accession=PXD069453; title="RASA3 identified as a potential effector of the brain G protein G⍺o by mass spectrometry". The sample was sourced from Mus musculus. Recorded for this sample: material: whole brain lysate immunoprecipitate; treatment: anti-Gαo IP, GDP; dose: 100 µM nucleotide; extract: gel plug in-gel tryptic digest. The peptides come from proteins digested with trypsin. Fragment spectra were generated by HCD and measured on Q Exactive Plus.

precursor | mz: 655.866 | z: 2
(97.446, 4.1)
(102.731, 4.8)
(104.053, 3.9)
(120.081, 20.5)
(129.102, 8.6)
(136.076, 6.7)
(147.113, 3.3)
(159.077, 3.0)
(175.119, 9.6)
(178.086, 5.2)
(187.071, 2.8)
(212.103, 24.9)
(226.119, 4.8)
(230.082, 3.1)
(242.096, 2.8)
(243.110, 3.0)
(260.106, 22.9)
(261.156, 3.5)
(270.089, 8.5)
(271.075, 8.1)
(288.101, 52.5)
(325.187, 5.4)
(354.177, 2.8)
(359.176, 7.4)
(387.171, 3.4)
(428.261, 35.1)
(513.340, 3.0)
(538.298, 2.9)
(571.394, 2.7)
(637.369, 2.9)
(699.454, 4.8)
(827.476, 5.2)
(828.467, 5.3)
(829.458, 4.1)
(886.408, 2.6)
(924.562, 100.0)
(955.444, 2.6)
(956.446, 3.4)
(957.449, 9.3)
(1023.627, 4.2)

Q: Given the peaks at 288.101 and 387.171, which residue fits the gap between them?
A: Gap 99.070: valine (V), residue mass 99.068.

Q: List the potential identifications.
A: (+26)-NM(ox)VPQQALVIR
P(correct): 0.85
Alternatives: none of these (confidence 0.15)

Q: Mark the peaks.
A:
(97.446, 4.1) unassigned
(102.731, 4.8) unassigned
(104.053, 3.9) immonium M
(120.081, 20.5) unassigned
(129.102, 8.6) unassigned
(136.076, 6.7) unassigned
(147.113, 3.3) unassigned
(159.077, 3.0) unassigned
(175.119, 9.6) y1
(178.086, 5.2) unassigned
(187.071, 2.8) unassigned
(212.103, 24.9) unassigned
(226.119, 4.8) int(PQ)
(230.082, 3.1) unassigned
(242.096, 2.8) unassigned
(243.110, 3.0) unassigned
(260.106, 22.9) a2
(261.156, 3.5) unassigned
(270.089, 8.5) b2-H2O
(271.075, 8.1) b2-NH3
(288.101, 52.5) b2
(325.187, 5.4) int(VPQ)
(354.177, 2.8) int(PQQ)
(359.176, 7.4) a3
(387.171, 3.4) b3
(428.261, 35.1) unassigned
(513.340, 3.0) unassigned
(538.298, 2.9) int(PQQAL)
(571.394, 2.7) y5
(637.369, 2.9) int(PQQALV)
(699.454, 4.8) y6
(827.476, 5.2) unassigned
(828.467, 5.3) unassigned
(829.458, 4.1) unassigned
(886.408, 2.6) unassigned
(924.562, 100.0) y8
(955.444, 2.6) unassigned
(956.446, 3.4) unassigned
(957.449, 9.3) unassigned
(1023.627, 4.2) y9